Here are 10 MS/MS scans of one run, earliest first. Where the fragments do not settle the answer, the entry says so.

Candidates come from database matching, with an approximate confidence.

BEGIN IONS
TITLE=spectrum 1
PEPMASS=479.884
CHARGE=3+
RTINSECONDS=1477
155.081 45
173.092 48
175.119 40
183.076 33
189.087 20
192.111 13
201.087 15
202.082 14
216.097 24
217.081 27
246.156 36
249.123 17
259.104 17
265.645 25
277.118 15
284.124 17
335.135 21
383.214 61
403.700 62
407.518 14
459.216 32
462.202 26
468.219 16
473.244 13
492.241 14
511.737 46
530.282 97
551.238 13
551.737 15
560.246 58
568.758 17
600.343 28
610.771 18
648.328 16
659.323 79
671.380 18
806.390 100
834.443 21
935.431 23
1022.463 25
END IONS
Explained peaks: 175.119 [y1 +R], 246.156 [y2 +A], 383.214 [y3 +H], 192.111 [y3^2], 530.282 [y4 +F], 265.645 [y4^2], 659.323 [y5 +E], 806.390 [y6 +F], 403.700 [y6^2], 935.431 [y7 +E], 468.219 [y7^2], 1022.463 [y8 +S], 511.737 [y8^2], 568.758 [y9^2 +N], 201.087 [b2 +EA], 459.216 [y7-H2O^2], 560.246 [y9-NH3^2], 610.771 [y10-NH3^2], 183.076 [b2-H2O], 284.124 [b3-H2O], 173.092 [a2], 189.087 [int. SE-CO], 202.082 [int. NS], 216.097 [int. TN], 217.081 [int. SE], 249.123 [int. EF-CO], 277.118 [int. EF]
Assignment: EATNSEFEFHAR - 99%
Mods: none
Molecular formula: C62H88N18O22
Bond coverage: 10 of 11
Cleavage: one end was not made by the enzyme
Order taken from the database: E1-A2

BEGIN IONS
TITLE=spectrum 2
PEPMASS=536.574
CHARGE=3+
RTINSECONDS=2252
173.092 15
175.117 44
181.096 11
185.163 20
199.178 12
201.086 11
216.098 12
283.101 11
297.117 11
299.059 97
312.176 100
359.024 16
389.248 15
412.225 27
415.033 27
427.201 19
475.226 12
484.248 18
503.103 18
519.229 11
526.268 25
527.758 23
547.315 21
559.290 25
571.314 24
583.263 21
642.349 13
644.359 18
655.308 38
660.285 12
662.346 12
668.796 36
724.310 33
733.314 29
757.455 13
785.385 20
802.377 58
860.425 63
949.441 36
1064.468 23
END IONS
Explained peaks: 175.117 [y1 +R], 312.176 [y2 +H], 427.201 [y3 +D], 526.268 [y4 +V], 655.308 [y5 +E], 802.377 [y6 +F], 949.441 [y7 +F], 475.226 [y7^2], 1064.468 [y8 +D], 583.263 [y9^2 +T], 668.796 [y11^2 +GN], 733.314 [y12^2 +E], 660.285 [y11-NH3^2], 724.310 [y12-H2O^2], 173.092 [int. AE-CO], 201.086 [int. AE], 216.098 [int. NT]
Assignment: AAEGNTDFFEVDHR - 99%
Mods: none
Molecular formula: C69H98N20O25
Bond coverage: 11 of 13
Cleavage: one end was not made by the enzyme
Order taken from the database: G4-N5

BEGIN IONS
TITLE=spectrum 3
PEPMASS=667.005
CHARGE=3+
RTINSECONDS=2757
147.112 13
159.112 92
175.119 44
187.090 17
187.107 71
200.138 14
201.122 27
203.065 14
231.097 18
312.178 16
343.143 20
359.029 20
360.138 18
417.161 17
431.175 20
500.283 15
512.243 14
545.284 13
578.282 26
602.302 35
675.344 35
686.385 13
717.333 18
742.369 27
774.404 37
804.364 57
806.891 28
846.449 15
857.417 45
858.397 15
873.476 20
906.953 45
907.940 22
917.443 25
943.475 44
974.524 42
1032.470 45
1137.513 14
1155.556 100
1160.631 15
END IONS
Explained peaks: 175.119 [y1 +R], 500.283 [y4 +PID], 943.475 [y8], 1155.556 [y10 +PN[Deamidated]], 578.282 [y10^2], 742.369 [y13^2 +EAK], 806.891 [y14^2 +E], 857.417 [y15^2 +T], 906.953 [y16^2 +V], 187.107 [b2 +SV], 159.112 [a2], 200.138 [int. AK], 201.122 [int. VT], 203.065 [int. N[Deamidated]S], 231.097 [int. TE], 360.138 [int. TEE], 431.175 [int. TEEA]
Assignment: SVVTEEAKPN[Deamidated]SIENPIDR - 85%
Mods: deamidation on N10
Molecular formula: C84H139N23O33
Bond coverage: 8 of 17
Order taken from the database: S1-V2, E6-K8, P9-N10, S11-N14, P15-D17

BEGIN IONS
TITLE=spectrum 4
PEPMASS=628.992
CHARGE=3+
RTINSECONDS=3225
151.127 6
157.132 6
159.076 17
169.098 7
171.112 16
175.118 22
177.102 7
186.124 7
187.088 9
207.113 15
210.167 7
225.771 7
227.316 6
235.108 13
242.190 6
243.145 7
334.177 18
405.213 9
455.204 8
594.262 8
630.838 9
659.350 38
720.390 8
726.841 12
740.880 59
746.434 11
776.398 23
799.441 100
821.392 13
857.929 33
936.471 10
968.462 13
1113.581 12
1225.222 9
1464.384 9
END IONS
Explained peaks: 175.118 [y1 +R], 799.441 [y7], 630.838 [y10^2 +FE[Carbamidomethyl]K], 659.350 [y11^2 +G], 740.880 [y12^2 +Y], 776.398 [y13^2 +A], 857.929 [y14^2 +Y], 171.112 [b2 +GI], 334.177 [b3 +Y], 405.213 [b4 +A], 159.076 [int. SA], 207.113 [int. YA-CO], 235.108 [int. YA]
Assignment: GIYAYGFE[Carbamidomethyl]KPSAIQQR - 55% / GIYAYGFEK[Carbamidomethyl]PSAIQQR - 20%
Positional isomers that this scan does not fully resolve.

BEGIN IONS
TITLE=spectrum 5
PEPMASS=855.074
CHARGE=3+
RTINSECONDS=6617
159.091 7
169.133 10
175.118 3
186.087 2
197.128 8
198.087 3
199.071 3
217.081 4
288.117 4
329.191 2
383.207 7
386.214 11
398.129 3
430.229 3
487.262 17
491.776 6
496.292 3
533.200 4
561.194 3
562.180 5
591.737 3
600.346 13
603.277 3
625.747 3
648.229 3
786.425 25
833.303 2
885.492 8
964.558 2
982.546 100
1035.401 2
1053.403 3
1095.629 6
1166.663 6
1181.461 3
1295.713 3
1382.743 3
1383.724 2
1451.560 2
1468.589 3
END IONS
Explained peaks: 175.118 [y1 +R], 329.191 [y3 +PG], 386.214 [y4 +G], 487.262 [y5 +T], 600.346 [y6 +I], 786.425 [y7 +W], 885.492 [y8 +V], 982.546 [y9 +P], 491.776 [y9^2], 1095.629 [y10 +L], 1166.663 [y11 +A], 1295.713 [y12 +E], 1382.743 [y13 +S], 1053.403 [b10], 1181.461 [b11 +Q], 1468.589 [b14 +SEA], 398.129 [b4-H2O], 561.194 [b5-H2O], 562.180 [b5-NH3], 648.229 [b6-H2O], 1035.401 [b10-H2O], 1451.560 [b14-NH3], 169.133 [int. PV-CO], 186.087 [int. GQ], 197.128 [int. PV], 199.071 [int. SE-H2O], 217.081 [int. SE], 288.117 [int. SEA], 383.207 [int. PVW], 496.292 [int. LPVW], 159.091 [W immonium]
Assignment: ENN[Deamidated]GYSTTGQQSEALPVWITGPGR - 75% / EN[Deamidated]NGYSTTGQQSEALPVWITGPGR - 20%
Positional isomers that this scan does not fully resolve.

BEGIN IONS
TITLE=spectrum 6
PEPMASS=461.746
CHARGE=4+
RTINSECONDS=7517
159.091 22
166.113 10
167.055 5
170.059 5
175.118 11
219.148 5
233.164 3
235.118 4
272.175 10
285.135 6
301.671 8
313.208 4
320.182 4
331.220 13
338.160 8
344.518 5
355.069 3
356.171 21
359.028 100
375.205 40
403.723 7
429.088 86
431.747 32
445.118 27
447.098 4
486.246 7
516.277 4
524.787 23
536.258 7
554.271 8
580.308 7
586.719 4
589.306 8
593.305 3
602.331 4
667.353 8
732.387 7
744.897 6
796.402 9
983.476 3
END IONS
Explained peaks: 175.118 [y1 +R], 331.220 [y2 +R], 166.113 [y2^2], 602.331 [y5 +VGD], 301.671 [y5^2], 375.205 [y6^2 +F], 431.747 [y7^2 +I], 524.787 [y8^2 +W], 589.306 [y9^2 +E], 744.897 [y12^2 +PTL], 356.171 [b3 +AFH], 554.271 [b5 +PT], 667.353 [b6 +L], 796.402 [b7 +E], 313.208 [y2-H2O], 486.246 [y4-NH3], 516.277 [y8-NH3^2], 580.308 [y9-H2O^2], 338.160 [b3-H2O], 536.258 [b5-H2O], 235.118 [int. HP], 285.135 [int. FH], 159.091 [W immonium]
Assignment: AFHPTLEWIFVGDRR - 99%
Mods: none
Molecular formula: C87H126N24O21
Bond coverage: 9 of 14
Cleavage: one end was not made by the enzyme
Order taken from the database: A1-H3, P4-T5, V11-D13

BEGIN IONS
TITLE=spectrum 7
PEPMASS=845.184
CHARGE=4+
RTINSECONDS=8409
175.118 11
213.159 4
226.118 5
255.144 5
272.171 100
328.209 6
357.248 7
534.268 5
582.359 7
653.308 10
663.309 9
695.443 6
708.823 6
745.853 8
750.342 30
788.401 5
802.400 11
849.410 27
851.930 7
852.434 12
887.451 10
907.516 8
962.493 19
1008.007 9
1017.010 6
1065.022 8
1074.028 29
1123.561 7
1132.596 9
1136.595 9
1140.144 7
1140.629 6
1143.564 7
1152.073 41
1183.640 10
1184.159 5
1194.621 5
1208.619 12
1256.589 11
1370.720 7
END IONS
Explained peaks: 175.118 [y1 +R], 272.171 [y2 +P], 534.268 [y4 +FD], 663.309 [y5 +E], 750.342 [y6 +S], 849.410 [y7 +V], 962.493 [y8 +I], 1132.596 [y10 +GI], 1256.589 [b10], 745.853 [b12^2 +PH], 802.400 [b13^2 +L], 851.930 [b14^2 +V], 887.451 [b15^2 +A], 1017.010 [b18^2 +TGT], 1074.028 [b19^2 +N], 1123.561 [b20^2 +V], 1152.073 [b21^2 +G], 1208.619 [b22^2 +I], 255.144 [y2-NH3], 1008.007 [b18-H2O^2], 1065.022 [b19-H2O^2], 1143.564 [b21-NH3^2], 213.159 [int. LV], 226.118 [int. QP], 852.434 [b14^2 isotope]
Assignment: VYC[Carbamidomethyl]MVAH[Carbamidomethyl]PLQPHLVATGTNVGIIVSEFDPR - 50% / [Carbamidomethyl]-VYC[Carbamidomethyl]MVAHPLQPHLVATGTNVGIIVSEFDPR - 10% / VYC[Carbamidomethyl]M[Carbamidomethyl]VAHPLQPHLVATGTNVGIIVSEFDPR - 5% / VYC[Carbamidomethyl]MVAHPLQPH[Carbamidomethyl]LVATGTNVGIIVSEFDPR - 5%
Positional isomers that this scan does not fully resolve.

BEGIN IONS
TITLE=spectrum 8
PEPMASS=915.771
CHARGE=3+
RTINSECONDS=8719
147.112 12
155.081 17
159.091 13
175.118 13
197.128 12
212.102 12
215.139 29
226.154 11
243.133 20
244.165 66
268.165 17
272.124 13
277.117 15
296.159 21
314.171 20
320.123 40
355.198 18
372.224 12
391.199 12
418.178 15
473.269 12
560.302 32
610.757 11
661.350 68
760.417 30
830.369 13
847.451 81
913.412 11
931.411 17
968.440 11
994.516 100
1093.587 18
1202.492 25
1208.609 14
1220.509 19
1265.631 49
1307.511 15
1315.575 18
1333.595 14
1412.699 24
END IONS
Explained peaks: 147.112 [y1 +K], 244.165 [y2 +P], 372.224 [y3 +Q], 473.269 [y4 +T], 560.302 [y5 +S], 661.350 [y6 +T], 760.417 [y7 +V], 847.451 [y8 +S], 994.516 [y9 +F], 1093.587 [y10 +V], 1208.609 [y11 +D], 1265.631 [y12 +G], 1412.699 [y13 +F], 243.133 [b2 +EL], 314.171 [b3 +A], 830.369 [b9], 931.411 [b10 +T], 1220.509 [b13 +SDS], 1333.595 [b14 +L], 226.154 [y2-H2O], 355.198 [y3-NH3], 296.159 [b3-H2O], 913.412 [b10-H2O], 1202.492 [b13-H2O], 1315.575 [b14-H2O], 215.139 [a2], 272.124 [int. GDV], 320.123 [int. FGD]
Assignment: ELAASGN[Ammonia-loss]GFTSDSLFGDVFSVTSTQPK - 65%

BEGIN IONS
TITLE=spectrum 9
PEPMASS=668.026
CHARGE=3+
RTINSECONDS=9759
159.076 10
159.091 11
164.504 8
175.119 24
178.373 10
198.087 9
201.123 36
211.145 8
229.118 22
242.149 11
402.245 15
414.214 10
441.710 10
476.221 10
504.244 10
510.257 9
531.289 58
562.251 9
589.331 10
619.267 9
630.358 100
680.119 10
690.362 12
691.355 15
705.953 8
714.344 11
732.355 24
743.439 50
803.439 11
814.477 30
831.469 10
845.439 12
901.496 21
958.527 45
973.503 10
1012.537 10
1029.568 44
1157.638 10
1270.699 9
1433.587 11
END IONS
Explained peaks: 175.119 [y1 +R], 402.245 [y3 +NL], 531.289 [y4 +E], 630.358 [y5 +V], 743.439 [y6 +I], 814.477 [y7 +A], 958.527 [y9 +GS], 1029.568 [y10 +A], 1270.699 [y12 +LQ], 229.118 [b2 +DL], 562.251 [b4 +FE[Carbamidomethyl]], 619.267 [b5 +G], 732.355 [b6 +I], 845.439 [b7 +L], 973.503 [b8 +Q], 1012.537 [y10-NH3], 714.344 [b6-H2O], 201.123 [a2], 159.076 [int. SA], 242.149 [int. LQ], 504.244 [int. LFE[Carbamidomethyl]G]
Assignment: DLFE[Carbamidomethyl]GILQAGSAIVENLR - 70%

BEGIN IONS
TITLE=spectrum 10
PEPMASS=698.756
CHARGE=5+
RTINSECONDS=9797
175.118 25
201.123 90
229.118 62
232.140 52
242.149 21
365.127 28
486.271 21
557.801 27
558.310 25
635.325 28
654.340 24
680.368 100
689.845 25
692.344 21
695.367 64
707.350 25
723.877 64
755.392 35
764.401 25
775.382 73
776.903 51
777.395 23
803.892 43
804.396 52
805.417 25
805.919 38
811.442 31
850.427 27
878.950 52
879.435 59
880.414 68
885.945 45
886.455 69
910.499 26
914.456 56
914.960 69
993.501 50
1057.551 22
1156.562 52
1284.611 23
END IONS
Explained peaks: none
Assignment: no peptide assigned

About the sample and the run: Sampled organism(s): Arabidopsis thaliana. The proteins had been digested by trypsin.